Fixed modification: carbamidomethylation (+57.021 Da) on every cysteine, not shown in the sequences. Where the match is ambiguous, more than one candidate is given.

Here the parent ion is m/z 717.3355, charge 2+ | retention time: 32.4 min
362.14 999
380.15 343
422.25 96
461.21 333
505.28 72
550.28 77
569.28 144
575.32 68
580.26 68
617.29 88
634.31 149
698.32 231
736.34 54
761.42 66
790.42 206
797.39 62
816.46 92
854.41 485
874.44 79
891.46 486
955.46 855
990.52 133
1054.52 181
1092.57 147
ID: (+27.99)-SYTVTGVEM(+15.99)FQK (prob. 0.75) or S(+27.99)YTVTGVEM(+15.99)FQK (prob. 0.10) or SYT(+27.99)VTGVEM(+15.99)FQK (prob. 0.05)
The site of the modification is ambiguous.
Neutral mass: 1432.656 Da
Peak labels (best match): 422.25 (y3) | 569.28 (y4) | 698.32 (y5) | 797.39 (y6) | 854.41 (y7) | 955.46 (y8) | 1054.52 (y9) | 380.15 (b3) | 580.26 (b5) | 736.34 (b7) | 505.28 (y4-CH4SO) | 891.46 (y8-CH4SO) | 362.14 (b3-H2O) | 461.21 (b4-H2O)

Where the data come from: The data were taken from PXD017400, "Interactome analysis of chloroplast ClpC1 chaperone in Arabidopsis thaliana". The specimen is from Arabidopsis thaliana. The sample: material: rosette leaf, StrepTactin affinity eluate. The protein sample was treated with trypsin for digestion. Source instrument: Q Exactive.